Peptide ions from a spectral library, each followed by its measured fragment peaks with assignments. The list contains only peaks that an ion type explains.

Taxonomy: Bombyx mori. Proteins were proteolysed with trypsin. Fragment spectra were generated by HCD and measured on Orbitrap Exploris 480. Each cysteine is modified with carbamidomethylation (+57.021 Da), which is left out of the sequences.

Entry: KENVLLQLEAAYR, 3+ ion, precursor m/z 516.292
158.092	13	y1-NH3
175.119	55	y1
242.152	20	internal LQ
258.145	10	b2
321.155	18	y2-NH3
327.203	9	internal NVL
338.183	20	y2
343.159	7	internal ENV
392.193	8	y3-NH3
409.220	32	y3
416.720	10	y7-H2O 2+
443.261	10	a4
454.229	10	b4-NH3
471.255	40	b4
480.257	96	y4
556.349	18	a5
567.315	11	b5-NH3
584.341	76	b5
591.291	16	y5-H2O
609.300	100	y5
669.434	12	a6
697.426	42	b6
722.385	86	y6
825.487	26	b7
833.418	29	y7-NH3
850.442	23	y7
963.524	8	y8
Chance of being right: 99%

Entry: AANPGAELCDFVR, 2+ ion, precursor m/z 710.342
175.119	53	y1
226.119	21	internal PGA
257.123	23	b3
337.151	14	b4-NH3
355.162	18	internal PGAE
421.258	26	y3
582.280	79	y10 2+
696.315	45	y5
809.397	49	y6
938.440	46	y7
1009.479	46	y8
1066.499	75	y9
1163.554	100	y10
Chance of being right: 99%

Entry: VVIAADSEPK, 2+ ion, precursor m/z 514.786
129.102	45	y1-H2O
130.087	16	y1-NH3
147.113	20	y1
157.134	11	internal IA-CO
171.149	100	a2
185.129	13	internal IA
199.144	57	b2
226.155	7	y2-H2O
244.166	59	y2
312.229	5	b3
355.196	5	y3-H2O
460.241	16	y4
575.266	7	y5
646.305	31	y6
717.343	55	y7
830.427	61	y8
929.498	5	y9
Chance of being right: 99%